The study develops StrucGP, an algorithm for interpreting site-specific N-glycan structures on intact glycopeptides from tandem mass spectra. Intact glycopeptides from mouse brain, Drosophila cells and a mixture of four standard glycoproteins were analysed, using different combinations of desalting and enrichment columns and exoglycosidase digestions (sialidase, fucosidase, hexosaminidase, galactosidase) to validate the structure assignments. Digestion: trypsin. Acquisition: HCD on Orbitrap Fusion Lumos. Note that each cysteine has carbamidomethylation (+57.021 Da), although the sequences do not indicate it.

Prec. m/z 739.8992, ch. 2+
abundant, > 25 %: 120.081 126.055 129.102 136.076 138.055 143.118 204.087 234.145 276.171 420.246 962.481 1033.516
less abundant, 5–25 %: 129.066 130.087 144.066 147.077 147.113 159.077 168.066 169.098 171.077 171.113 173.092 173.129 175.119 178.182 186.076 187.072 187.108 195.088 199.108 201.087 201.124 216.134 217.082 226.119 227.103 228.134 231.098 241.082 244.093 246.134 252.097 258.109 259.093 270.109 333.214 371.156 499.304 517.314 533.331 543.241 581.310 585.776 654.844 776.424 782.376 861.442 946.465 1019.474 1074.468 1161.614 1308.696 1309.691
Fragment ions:
- 147.113: y1 +K
- 234.145: y2 +S
- 333.214: y3 +V
- 420.246: y4 +S
- 533.331: y5 +I
- 776.424: y7 +EN
- 962.481: y9 +GQ[+0.9840]
- 1033.516: y10 +A
- 1161.614: y11 +K
- 581.310: y11^2+
- 654.844: y12^2+ +F
- 171.113: b2 +AV
- 517.314: b5 +FKA
- 946.465: b9
- 129.102: y1-18
- 130.087: y1-17
- 216.134: y2-18
- 499.304: b5-18
- 143.118: a2
- 129.066: int(AG)
- 159.077: int(GQ[+0.9840]-28)
- 169.098: int(SV-18)
- 173.129: int(IS-28)
- 187.072: int(GQ[+0.9840])
- 187.108: int(SV)
- 201.124: int(IS)
- 228.134: int(NI)
- 231.098: int(Q[+0.9840]E-28)
- 241.082: int(Q[+0.9840]E-18)
- 244.093: int(EN)
- 258.109: int(AGQ[+0.9840])
- 259.093: int(Q[+0.9840]E)
- 276.171: int(FK)
- 120.081: F immonium
Call: AVFKAGQ[+0.9840]ENISVSK
Estimated probability: 75%
Runners-up: AVFKAGQEN[+0.9840]ISVSK, 20%
Neutral mass: 1477.784 Da